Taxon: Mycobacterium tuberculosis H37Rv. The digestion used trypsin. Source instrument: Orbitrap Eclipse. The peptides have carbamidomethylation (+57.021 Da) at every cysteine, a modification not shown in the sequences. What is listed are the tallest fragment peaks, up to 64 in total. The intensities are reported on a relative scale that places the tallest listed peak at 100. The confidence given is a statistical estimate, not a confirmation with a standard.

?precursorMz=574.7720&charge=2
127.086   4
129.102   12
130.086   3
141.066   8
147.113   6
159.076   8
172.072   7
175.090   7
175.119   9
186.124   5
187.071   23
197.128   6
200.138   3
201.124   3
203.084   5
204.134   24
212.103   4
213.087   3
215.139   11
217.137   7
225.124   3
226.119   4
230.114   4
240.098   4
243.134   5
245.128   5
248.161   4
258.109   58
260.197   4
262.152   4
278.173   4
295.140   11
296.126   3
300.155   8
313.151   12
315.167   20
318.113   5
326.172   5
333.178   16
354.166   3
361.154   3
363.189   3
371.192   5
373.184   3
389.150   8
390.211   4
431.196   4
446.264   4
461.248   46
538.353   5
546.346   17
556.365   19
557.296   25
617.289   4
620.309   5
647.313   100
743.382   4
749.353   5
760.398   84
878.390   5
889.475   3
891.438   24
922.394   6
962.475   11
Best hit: ADAMLADAQSR
Assignment confidence: secure
Calculated mass: 1147.5292 Da
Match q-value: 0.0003
From protein: Cell wall synthesis protein Wag31 (wag31, P9WMU1)
Species: Mycobacterium tuberculosis
Stretches of unproven order: A1-D2, A6-D7
Interpreted peaks:
647.313 y6
760.398 y7
258.109 b3
461.248 y4
891.438 y8
187.071 b2
962.475 y9
175.119 y1
389.150 b4
159.076 a2
300.155 int LAD
175.090 int AM-CO
318.113 int DAM
245.128 y2-NH3
203.084 int AM
371.192 int LADA
390.211 y3
230.114 a3
240.098 b3-H2O
262.152 y2
431.196 int DAML
361.154 a4
373.184 y3-NH3